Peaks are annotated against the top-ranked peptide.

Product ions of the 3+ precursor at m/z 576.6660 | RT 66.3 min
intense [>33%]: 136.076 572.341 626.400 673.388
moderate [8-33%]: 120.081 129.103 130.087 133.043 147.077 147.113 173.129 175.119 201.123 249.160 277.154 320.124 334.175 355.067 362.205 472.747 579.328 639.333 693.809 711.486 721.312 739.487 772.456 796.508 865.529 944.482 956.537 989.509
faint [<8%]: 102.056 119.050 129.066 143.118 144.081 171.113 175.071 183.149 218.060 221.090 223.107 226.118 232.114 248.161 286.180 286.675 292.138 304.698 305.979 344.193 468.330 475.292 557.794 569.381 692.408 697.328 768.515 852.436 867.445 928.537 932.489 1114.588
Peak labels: 147.113 y1+ +K | 362.205 y4+ +GTG | 475.292 y5+ +L | 572.341 y6+ +P | 286.675 y6++ | 673.388 y7+ +T | 772.456 y8+ +V | 932.489 y9+ +C[+57.0215] | 989.509 y10+ +G | 468.330 b4+ | 569.381 b5+ +T | 626.400 b6+ +G | 739.487 b7+ +L | 796.508 b8+ +G | 956.537 b9+ +C[+57.0215] | 129.103 y1-H2O+ | 130.087 y1-NH3+ | 344.193 y4-H2O+ | 120.081 b2-NH3++ | 304.698 b6-H2O++ | 711.486 a7+ | 768.515 a8+ | 928.537 a9+ | 133.043 imm C(cam)
Assignment: RVVITGLGC[+57.0215]VTPLGTGK
Probability: 0.98
PTMs: carbamidomethylation on C9
Theoretical neutral mass: 1726.9764 Da
Error: -0.1 ppm
Explained intensity: 45%
Bonds covered: 11 of 16
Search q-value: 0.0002
Taxon: Clostridioides difficile

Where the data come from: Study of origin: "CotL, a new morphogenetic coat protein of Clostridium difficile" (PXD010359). The sample was taken from Clostridioides difficile 630. Sample conditions: strain: 630; material: spores; extract: total spore proteins, urea 8 M. Protein digestion was performed with trypsin. How were the spectra acquired? On Q Exactive HF, using HCD.